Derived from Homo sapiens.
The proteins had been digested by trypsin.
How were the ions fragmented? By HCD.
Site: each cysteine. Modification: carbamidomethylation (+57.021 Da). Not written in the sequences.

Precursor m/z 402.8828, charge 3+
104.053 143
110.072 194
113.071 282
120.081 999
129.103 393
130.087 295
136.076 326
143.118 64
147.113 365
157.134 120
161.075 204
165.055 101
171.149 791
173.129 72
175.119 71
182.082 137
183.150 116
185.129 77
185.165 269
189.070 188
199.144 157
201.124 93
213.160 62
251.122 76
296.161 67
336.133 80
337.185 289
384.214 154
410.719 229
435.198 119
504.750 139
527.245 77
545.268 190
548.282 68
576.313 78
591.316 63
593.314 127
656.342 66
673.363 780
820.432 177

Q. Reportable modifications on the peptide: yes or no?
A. No, nothing to report.

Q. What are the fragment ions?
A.
ion	m/z
y1	147.113
y5	576.313
y6	673.363
y6²⁺	337.185
y7	820.432
y7²⁺	410.719
y9²⁺	504.750
b2	199.144
y1-H2O	129.103
y1-NH3	130.087
y6-NH3	656.342
a2	171.149
int(GM-CO)	161.075
int(GM)	189.070
imm(M)	104.053
imm(F)	120.081

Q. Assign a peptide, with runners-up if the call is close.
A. VVGMFPSRGEK
Assignment confidence: 99%

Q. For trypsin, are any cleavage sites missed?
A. Total missed: 1 (after R8).

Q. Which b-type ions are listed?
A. b2.

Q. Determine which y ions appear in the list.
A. y1, y5, y6, y7 and y9.